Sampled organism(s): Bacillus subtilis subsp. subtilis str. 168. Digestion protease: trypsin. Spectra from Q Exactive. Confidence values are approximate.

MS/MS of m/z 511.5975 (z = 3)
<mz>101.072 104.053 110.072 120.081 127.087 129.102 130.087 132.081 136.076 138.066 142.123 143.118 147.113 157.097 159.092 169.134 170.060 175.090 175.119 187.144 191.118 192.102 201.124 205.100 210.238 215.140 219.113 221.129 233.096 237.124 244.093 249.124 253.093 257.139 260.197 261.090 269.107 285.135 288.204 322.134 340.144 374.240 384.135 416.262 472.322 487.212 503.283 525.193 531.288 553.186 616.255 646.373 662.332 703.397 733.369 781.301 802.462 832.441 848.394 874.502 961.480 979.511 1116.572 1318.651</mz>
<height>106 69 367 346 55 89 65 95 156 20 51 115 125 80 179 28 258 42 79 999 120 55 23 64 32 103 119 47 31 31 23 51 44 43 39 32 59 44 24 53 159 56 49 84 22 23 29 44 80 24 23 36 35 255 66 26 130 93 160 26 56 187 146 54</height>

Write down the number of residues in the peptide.
13 residues long.

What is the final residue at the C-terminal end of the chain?
Lysine [K].

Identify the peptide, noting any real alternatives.
TLAMHFESLENLK (very high)

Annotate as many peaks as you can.
187.144 a2+; 110.072 Imm-H; 120.081 Imm-F; 703.397 y6+; 979.511 y8+; 340.144 int AMH; 1116.572 y9+; 147.113 y1+; 215.140 b2+; 832.441 y7+; 129.102 y1-H2O+; 104.053 Imm-M; 130.087 y1-NH3+; 269.107 int MH; 374.240 y3+; 1318.651 y11+; 285.135 int HF; 257.139 int HF-CO; 260.197 y2+; 503.283 y4+; 201.124 int SL; 487.212 int AMHF; 244.093 int EN

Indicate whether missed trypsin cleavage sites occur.
Zero missed sites.

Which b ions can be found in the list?
b2.

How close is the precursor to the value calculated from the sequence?
Computed m/z 511.5974, giving +0.1 ppm error.